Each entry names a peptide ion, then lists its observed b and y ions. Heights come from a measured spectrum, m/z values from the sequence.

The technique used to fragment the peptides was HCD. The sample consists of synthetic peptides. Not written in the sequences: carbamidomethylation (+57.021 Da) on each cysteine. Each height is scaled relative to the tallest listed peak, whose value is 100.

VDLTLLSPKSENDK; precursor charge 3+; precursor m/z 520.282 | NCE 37
ion 147.113: 19.0 (y1)
ion 215.103: 46.0 (b2)
ion 262.140: 10.0 (y2)
ion 328.187: 3.0 (b3)
ion 360.680: 3.0 (y6^2)
ion 376.183: 15.0 (y3)
ion 409.206: 26.0 (y7^2)
ion 429.234: 3.0 (b4)
ion 452.722: 28.0 (y8^2)
ion 505.225: 10.0 (y4)
ion 509.264: 7.0 (y9^2)
ion 565.806: 17.0 (y10^2)
ion 592.257: 51.0 (y5)
ion 616.330: 17.0 (y11^2)
ion 672.872: 5.0 (y12^2)
ion 720.352: 19.0 (y6)
ion 730.386: 5.0 (y13^2)
ion 817.405: 100.0 (y7)
ion 904.437: 91.0 (y8)
ion 1017.521: 48.0 (y9)
ion 1130.605: 15.0 (y10)
ion 1231.653: 6.0 (y11)

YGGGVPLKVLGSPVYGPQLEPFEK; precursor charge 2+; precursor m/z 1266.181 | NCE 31
ion 147.113: 3.0 (y1)
ion 276.155: 13.0 (y2)
ion 335.135: 12.0 (b4)
ion 423.224: 7.0 (y3)
ion 434.203: 13.0 (b5)
ion 520.277: 100.0 (y4)
ion 531.256: 4.0 (b6)
ion 644.340: 10.0 (b7)
ion 649.319: 12.0 (y5)
ion 762.403: 7.0 (y6)
ion 772.435: 7.0 (b8)
ion 871.504: 20.0 (b9)
ion 890.462: 1.0 (y7)
ion 944.514: 2.0 (y17^2)
ion 984.588: 16.0 (b10)
ion 987.515: 11.0 (y8)
ion 1041.609: 8.0 (b11)
ion 1044.536: 20.0 (y9)
ion 1049.583: 7.0 (y19^2)
ion 1128.641: 10.0 (b12)
ion 1207.599: 10.0 (y10)
ion 1225.694: 2.0 (b13)
ion 1324.762: 4.0 (b14)
ion 1403.721: 16.0 (y12)
ion 1487.826: 5.0 (b15)
ion 1490.753: 5.0 (y13)
ion 1544.847: 3.0 (b16)
ion 1547.774: 11.0 (y14)
ion 1660.858: 8.0 (y15)
ion 1759.927: 4.0 (y16)

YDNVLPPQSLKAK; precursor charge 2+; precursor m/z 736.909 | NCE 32
ion 147.113: 3.0 (y1)
ion 218.150: 1.0 (y2)
ion 279.098: 8.0 (b2)
ion 346.245: 2.0 (y3)
ion 393.140: 30.0 (b3)
ion 434.766: 5.0 (y8^2)
ion 492.209: 18.0 (b4)
ion 546.361: 2.0 (y5)
ion 605.293: 4.0 (b5)
ion 674.420: 1.0 (y6)
ion 771.472: 10.0 (y7)
ion 868.525: 100.0 (y8)
ion 981.609: 22.0 (y9)
ion 1080.678: 2.0 (y10)

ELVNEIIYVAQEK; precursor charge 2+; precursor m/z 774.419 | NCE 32
ion 147.113: 4.0 (y1)
ion 243.134: 75.0 (b2)
ion 276.155: 10.0 (y2)
ion 342.202: 9.0 (b3)
ion 404.214: 16.0 (y3)
ion 456.245: 14.0 (b4)
ion 475.251: 57.0 (y4)
ion 574.320: 32.0 (y5)
ion 585.288: 14.0 (b5)
ion 653.356: 5.0 (y11^2)
ion 698.372: 7.0 (b6)
ion 737.383: 82.0 (y6)
ion 850.467: 100.0 (y7)
ion 963.551: 53.0 (y8)
ion 974.519: 2.0 (b8)
ion 1092.594: 24.0 (y9)
ion 1206.636: 48.0 (y10)
ion 1305.705: 13.0 (y11)

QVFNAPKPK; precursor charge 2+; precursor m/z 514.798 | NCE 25
ion 147.113: 8.0 (y1)
ion 228.134: 46.0 (b2)
ion 244.166: 52.0 (y2)
ion 327.700: 5.0 (y6^2)
ion 372.261: 6.0 (y3)
ion 375.203: 7.0 (b3)
ion 393.219: 3.0 (b7^2)
ion 401.235: 24.0 (y7^2)
ion 441.745: 4.0 (b8^2)
ion 450.769: 5.0 (y8^2)
ion 469.313: 52.0 (y4)
ion 489.246: 3.0 (b4)
ion 540.350: 29.0 (y5)
ion 560.283: 8.0 (b5)
ion 654.393: 33.0 (y6)
ion 785.430: 3.0 (b7)
ion 801.462: 100.0 (y7)
ion 900.530: 5.0 (y8)

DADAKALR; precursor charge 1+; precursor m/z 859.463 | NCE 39
ion 175.119: 50.0 (y1)
ion 187.071: 11.0 (b2)
ion 288.203: 10.0 (y2)
ion 302.098: 3.0 (b3)
ion 572.267: 5.0 (b6)
ion 673.399: 3.0 (y6)
ion 744.436: 100.0 (y7)

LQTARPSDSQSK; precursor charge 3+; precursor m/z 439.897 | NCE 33
ion 147.113: 13.0 (y1)
ion 225.121: 10.0 (y4^2)
ion 234.145: 26.0 (y2)
ion 242.150: 13.0 (b2)
ion 362.203: 2.0 (y3)
ion 374.677: 2.0 (y7^2)
ion 449.235: 18.0 (y4)
ion 452.728: 3.0 (y8^2)
ion 488.246: 12.0 (y9^2)
ion 538.770: 100.0 (y10^2)
ion 564.262: 2.0 (y5)
ion 586.289: 2.0 (b11^2)
ion 602.799: 34.0 (y11^2)
ion 651.294: 2.0 (y6)
ion 748.347: 13.0 (y7)
ion 904.448: 1.0 (y8)

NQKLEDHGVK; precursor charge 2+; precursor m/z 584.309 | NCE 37
ion 147.113: 36.0 (y1)
ion 243.109: 41.0 (b2)
ion 246.181: 12.0 (y2)
ion 303.203: 38.0 (y3)
ion 371.204: 4.0 (b3)
ion 399.211: 2.0 (y7^2)
ion 433.212: 9.0 (b7^2)
ion 440.262: 100.0 (y4)
ion 461.723: 14.0 (b8^2)
ion 463.259: 21.0 (y8^2)
ion 484.288: 12.0 (b4)
ion 511.257: 2.0 (b9^2)
ion 527.288: 2.0 (y9^2)
ion 555.289: 26.0 (y5)
ion 613.330: 4.0 (b5)
ion 684.331: 41.0 (y6)
ion 728.357: 7.0 (b6)
ion 797.415: 84.0 (y7)
ion 865.416: 2.0 (b7)
ion 922.438: 4.0 (b8)
ion 925.510: 55.0 (y8)
ion 1021.506: 1.0 (b9)

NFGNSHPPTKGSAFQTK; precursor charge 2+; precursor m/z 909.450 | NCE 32
ion 147.113: 3.0 (y1)
ion 248.160: 13.0 (y2)
ion 262.119: 10.0 (b2)
ion 319.140: 3.0 (b3)
ion 376.219: 8.0 (y3)
ion 433.183: 4.0 (b4)
ion 520.215: 7.0 (b5)
ion 523.287: 8.0 (y4)
ion 581.317: 12.0 (y11^2)
ion 649.846: 5.0 (y12^2)
ion 657.274: 34.0 (b6)
ion 681.357: 4.0 (y6)
ion 693.362: 3.0 (y13^2)
ion 738.378: 10.0 (y7)
ion 778.894: 9.0 (y15^2)
ion 785.873: 3.0 (b15^2)
ion 852.429: 6.0 (y16^2)
ion 866.473: 6.0 (y8)
ion 1064.573: 14.0 (y10)
ion 1161.626: 100.0 (y11)
ion 1442.681: 6.0 (b14)
ion 1570.740: 4.0 (b15)

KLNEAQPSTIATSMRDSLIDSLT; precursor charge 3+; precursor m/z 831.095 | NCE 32
ion 120.066: 29.0 (y1)
ion 233.150: 33.0 (y2)
ion 242.186: 7.0 (b2)
ion 278.658: 2.0 (b5^2)
ion 320.182: 3.0 (y3)
ion 342.687: 5.0 (b6^2)
ion 356.229: 6.0 (b3)
ion 391.214: 5.0 (b7^2)
ion 434.730: 2.0 (b8^2)
ion 435.209: 6.0 (y4)
ion 485.272: 17.0 (b4)
ion 541.796: 3.0 (b10^2)
ion 548.293: 2.0 (y5)
ion 556.309: 22.0 (b5)
ion 577.314: 11.0 (b11^2)
ion 627.838: 6.0 (b12^2)
ion 684.367: 95.0 (b6)
ion 814.925: 9.0 (b15^2)
ion 863.436: 3.0 (y8)
ion 868.452: 9.0 (b8)
ion 872.438: 19.0 (b16^2)
ion 904.459: 4.0 (y17^2)
ion 915.954: 40.0 (b17^2)
ion 969.500: 29.0 (b9)
ion 972.496: 100.0 (b18^2)
ion 1029.038: 47.0 (b19^2)
ion 1082.584: 10.0 (b10)
ion 1086.552: 57.0 (b20^2)
ion 1130.068: 45.0 (b21^2)
ion 1153.621: 6.0 (b11)

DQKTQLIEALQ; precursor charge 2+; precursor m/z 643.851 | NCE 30
ion 147.076: 100.0 (y1)
ion 244.093: 7.0 (b2)
ion 260.160: 32.0 (y2)
ion 331.198: 5.0 (y3)
ion 357.693: 1.0 (b6^2)
ion 372.188: 5.0 (b3)
ion 414.235: 5.0 (b7^2)
ion 460.240: 8.0 (y4)
ion 473.235: 3.0 (b4)
ion 478.756: 20.0 (b8^2)
ion 514.275: 8.0 (b9^2)
ion 570.817: 2.0 (b10^2)
ion 573.324: 2.0 (y5)
ion 601.294: 7.0 (b5)
ion 714.378: 16.0 (b6)
ion 827.462: 14.0 (b7)
ion 956.505: 8.0 (b8)
ion 1027.542: 21.0 (b9)
ion 1043.609: 3.0 (y9)
ion 1140.626: 19.0 (b10)

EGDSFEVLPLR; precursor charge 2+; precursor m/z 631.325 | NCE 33
ion 175.119: 17.0 (y1)
ion 187.071: 4.0 (b2)
ion 288.203: 3.0 (y2)
ion 302.098: 8.0 (b3)
ion 385.256: 100.0 (y3)
ion 389.130: 6.0 (b4)
ion 498.340: 75.0 (y4)
ion 536.199: 3.0 (b5)
ion 597.408: 73.0 (y5)
ion 665.241: 3.0 (b6)
ion 726.451: 85.0 (y6)
ion 764.310: 2.0 (b7)
ion 873.519: 31.0 (y7)
ion 960.551: 16.0 (y8)
ion 1075.578: 7.0 (y9)
ion 1132.600: 3.0 (y10)

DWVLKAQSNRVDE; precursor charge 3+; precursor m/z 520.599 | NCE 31
ion 148.060: 17.0 (y1)
ion 263.087: 5.0 (y2)
ion 302.114: 41.0 (b2)
ion 523.765: 41.0 (y9^2)
ion 580.307: 54.0 (y10^2)
ion 629.841: 100.0 (y11^2)
ion 632.300: 3.0 (y5)
ion 649.354: 3.0 (b11^2)
ion 706.868: 6.0 (b12^2)
ion 719.332: 13.0 (y6)
ion 847.390: 11.0 (y7)
ion 918.428: 33.0 (y8)
ion 1046.522: 6.0 (y9)

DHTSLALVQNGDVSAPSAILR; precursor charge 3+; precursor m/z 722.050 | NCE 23
ion 175.119: 3.0 (y1)
ion 253.093: 2.0 (b2)
ion 288.203: 5.0 (y2)
ion 328.708: 23.0 (y6^2)
ion 364.227: 6.0 (y7^2)
ion 369.693: 3.0 (b7^2)
ion 401.287: 2.0 (y3)
ion 419.227: 9.0 (b8^2)
ion 441.173: 2.0 (b4)
ion 457.277: 3.0 (y9^2)
ion 483.256: 2.0 (b9^2)
ion 540.278: 9.0 (b10^2)
ion 554.257: 5.0 (b5)
ion 559.356: 2.0 (y5)
ion 568.788: 10.0 (b11^2)
ion 600.323: 4.0 (y12^2)
ion 625.294: 18.0 (b6)
ion 626.302: 34.0 (b12^2)
ion 656.409: 89.0 (y6)
ion 664.352: 14.0 (y13^2)
ion 675.836: 15.0 (b13^2)
ion 713.886: 11.0 (y14^2)
ion 719.352: 9.0 (b14^2)
ion 727.446: 31.0 (y7)
ion 738.378: 46.0 (b7)
ion 754.871: 5.0 (b15^2)
ion 770.428: 1.0 (y15^2)
ion 805.947: 2.0 (y16^2)
ion 814.478: 100.0 (y8)
ion 837.446: 47.0 (b8)
ion 913.547: 17.0 (y9)
ion 965.505: 15.0 (b9)
ion 1028.573: 7.0 (y10)
ion 1079.548: 4.0 (b10)
ion 1085.595: 13.0 (y11)
ion 1136.569: 2.0 (b11)
ion 1199.638: 11.0 (y12)
ion 1251.596: 15.0 (b12)
ion 1327.696: 2.0 (y13)
ion 1350.665: 2.0 (b13)
ion 1508.734: 3.0 (b15)